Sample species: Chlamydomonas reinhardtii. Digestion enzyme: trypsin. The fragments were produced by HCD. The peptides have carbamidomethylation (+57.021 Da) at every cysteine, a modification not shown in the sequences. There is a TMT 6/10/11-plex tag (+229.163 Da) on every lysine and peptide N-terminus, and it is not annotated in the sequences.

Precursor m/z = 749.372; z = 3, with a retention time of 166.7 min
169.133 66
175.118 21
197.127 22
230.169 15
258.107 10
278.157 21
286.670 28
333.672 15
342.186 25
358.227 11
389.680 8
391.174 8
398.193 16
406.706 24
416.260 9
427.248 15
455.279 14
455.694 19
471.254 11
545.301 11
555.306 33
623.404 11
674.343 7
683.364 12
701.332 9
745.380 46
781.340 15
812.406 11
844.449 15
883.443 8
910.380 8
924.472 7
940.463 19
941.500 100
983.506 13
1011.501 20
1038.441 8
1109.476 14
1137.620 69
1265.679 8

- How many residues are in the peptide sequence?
  19 amino acid residues.

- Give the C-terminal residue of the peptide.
  Arginine, written R.

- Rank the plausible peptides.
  {"AGS(ph)QQEAGAPVPVAEEQLR": 0.99}

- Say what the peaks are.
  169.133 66 internal PV-28
175.118 21 y1
197.127 22 internal PV
230.169 15 cleaved tag
258.107 10 internal QE
278.157 21 unknown
286.670 28 unknown
333.672 15 unknown
342.186 25 unknown
358.227 11 b2
389.680 8 unknown
391.174 8 unknown
398.193 16 unknown
406.706 24 unknown
416.260 9 y3
427.248 15 b3-98
455.279 14 unknown
455.694 19 unknown
471.254 11 y8^2+
545.301 11 y4
555.306 33 b4-98
623.404 11 unknown
674.343 7 y5
683.364 12 b5-98
701.332 9 unknown
745.380 46 y6
781.340 15 b5
812.406 11 b6-98
844.449 15 y7
883.443 8 b7-98
910.380 8 b6
924.472 7 y8-17
940.463 19 b8-98
941.500 100 y8
983.506 13 unknown
1011.501 20 b9-98
1038.441 8 b8
1109.476 14 b9
1137.620 69 y10
1265.679 8 y12

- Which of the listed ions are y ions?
  y1, y3, y4, y5, y6, y7, y8, y10 and y12.